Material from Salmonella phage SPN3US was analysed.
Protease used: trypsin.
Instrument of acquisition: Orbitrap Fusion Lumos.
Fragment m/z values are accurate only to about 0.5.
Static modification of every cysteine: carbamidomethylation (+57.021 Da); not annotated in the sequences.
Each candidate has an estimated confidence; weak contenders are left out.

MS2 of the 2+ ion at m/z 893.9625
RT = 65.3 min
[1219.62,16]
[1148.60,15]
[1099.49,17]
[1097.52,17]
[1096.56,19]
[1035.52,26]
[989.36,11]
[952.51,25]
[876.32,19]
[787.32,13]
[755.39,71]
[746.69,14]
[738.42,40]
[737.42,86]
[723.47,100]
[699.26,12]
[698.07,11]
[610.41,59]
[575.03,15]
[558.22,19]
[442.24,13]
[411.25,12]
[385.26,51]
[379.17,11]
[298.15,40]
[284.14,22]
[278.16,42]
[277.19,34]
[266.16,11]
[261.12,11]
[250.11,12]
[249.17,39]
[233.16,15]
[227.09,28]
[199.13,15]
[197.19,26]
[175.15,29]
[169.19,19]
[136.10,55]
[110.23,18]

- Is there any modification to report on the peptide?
  Yes, oxidation on M7.

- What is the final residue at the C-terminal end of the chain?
  Arginine, R.

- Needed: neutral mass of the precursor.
  From (m/z − 1.00728) × 2 we get 1785.910 Da.

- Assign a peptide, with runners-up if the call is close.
  - YNPEALM[Oxidation]NDLPKPLR: 0.99

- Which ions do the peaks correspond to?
  723.47 = y6; 755.39 = y13^2; 610.41 = y5; 385.26 = y3; 278.16 = b2; 175.15 = y1; 952.51 = y8; 558.22 = b5-NH3; 1099.49 = y9; 698.07 = y12-H2O^2; 261.12 = b2-NH3